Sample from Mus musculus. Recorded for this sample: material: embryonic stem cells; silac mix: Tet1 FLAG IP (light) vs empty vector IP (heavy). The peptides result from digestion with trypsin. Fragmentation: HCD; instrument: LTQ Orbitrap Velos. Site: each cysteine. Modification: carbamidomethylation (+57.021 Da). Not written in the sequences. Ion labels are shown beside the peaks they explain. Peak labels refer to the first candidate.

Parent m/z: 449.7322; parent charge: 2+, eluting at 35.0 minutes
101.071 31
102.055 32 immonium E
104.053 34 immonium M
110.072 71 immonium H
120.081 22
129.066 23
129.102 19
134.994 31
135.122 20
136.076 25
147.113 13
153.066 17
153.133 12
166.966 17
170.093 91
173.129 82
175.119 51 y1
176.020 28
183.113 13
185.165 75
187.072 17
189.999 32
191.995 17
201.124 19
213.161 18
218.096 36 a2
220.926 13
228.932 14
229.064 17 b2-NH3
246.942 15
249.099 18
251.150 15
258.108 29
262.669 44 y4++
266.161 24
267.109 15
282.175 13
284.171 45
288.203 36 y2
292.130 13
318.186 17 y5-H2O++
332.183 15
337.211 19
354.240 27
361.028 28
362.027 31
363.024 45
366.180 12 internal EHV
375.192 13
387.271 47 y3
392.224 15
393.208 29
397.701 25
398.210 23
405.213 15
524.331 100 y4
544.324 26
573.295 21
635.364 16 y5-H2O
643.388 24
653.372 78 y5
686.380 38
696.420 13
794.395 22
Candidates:
#1 NMEHVLR - 99%
Modified residues: none | Chemical formula: C37H63N13O11S | Theoretical neutral mass: 897.4491 Da | Precursor error: +0.9 ppm | Share of listed intensity explained: 32% | Backbone bonds with an ion: 5 of 6 | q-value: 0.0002 | Protein match: E3 ubiquitin-protein ligase TRIM35 (Trim35, Q8C006) | Residues: 150-156 | Organism: Mus musculus | Measured neutral mass: 897.450 Da | Stretches of unproven order: N1-M2